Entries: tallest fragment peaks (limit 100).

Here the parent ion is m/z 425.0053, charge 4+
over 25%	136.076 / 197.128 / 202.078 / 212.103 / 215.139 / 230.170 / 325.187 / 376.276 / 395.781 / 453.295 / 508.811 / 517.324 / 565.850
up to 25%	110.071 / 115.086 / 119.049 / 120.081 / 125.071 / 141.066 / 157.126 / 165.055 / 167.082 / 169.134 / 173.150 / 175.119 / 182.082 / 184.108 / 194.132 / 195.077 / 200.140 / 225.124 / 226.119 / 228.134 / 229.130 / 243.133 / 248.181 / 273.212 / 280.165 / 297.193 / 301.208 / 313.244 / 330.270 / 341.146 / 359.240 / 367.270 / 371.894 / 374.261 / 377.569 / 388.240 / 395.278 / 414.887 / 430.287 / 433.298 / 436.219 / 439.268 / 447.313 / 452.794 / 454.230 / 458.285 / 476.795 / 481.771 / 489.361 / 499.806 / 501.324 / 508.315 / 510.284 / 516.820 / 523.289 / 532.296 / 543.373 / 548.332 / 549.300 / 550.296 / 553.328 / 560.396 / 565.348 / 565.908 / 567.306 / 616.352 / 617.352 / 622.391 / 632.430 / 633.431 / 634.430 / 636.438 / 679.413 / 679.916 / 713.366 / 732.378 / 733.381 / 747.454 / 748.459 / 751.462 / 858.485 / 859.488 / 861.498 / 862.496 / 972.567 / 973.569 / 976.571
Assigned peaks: y1 (376.276); y2 2+ (367.270); y3 2+ (395.781); y4 2+ (453.295); y5 2+ (517.324); y6 2+ (565.850); y6 3+ (377.569); y7 2+ (622.391); y8 2+ (679.413); b2 (243.133); b4 (454.230); y5-H2O 2+ (508.315); y5-NH3 2+ (508.811); b2-H2O (225.124); b4-H2O (436.219); b5-H2O (549.300); a2 (215.139); int. LPN (325.187); int. PQD (341.146); int. PNLPQ (550.296); whole tag (230.170); y8 2+ isotope (679.916)
Assignment: ELPNLPQDGK(tmt)K(tmt)
Confidence: 99%
Competing matches: none found
Formula: C70[13C]8H131N17[15N]2O22
Monoisotopic mass: 1695.9925 Da
Precursor error: -0.2 ppm
Share of listed intensity explained: 47%
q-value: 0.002
Precursor neutral mass: 1695.992 Da
Order not fixed by the main ion series: E1-L2

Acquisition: Sampled organism(s): Chryseobacterium sp. P567. Recorded for this sample: strain: WX1; material: cells; time: 24 h; medium: doxycycline degradation medium. The sample was digested using trypsin. MS2 spectra: HCD, acquired on Orbitrap Exploris 480.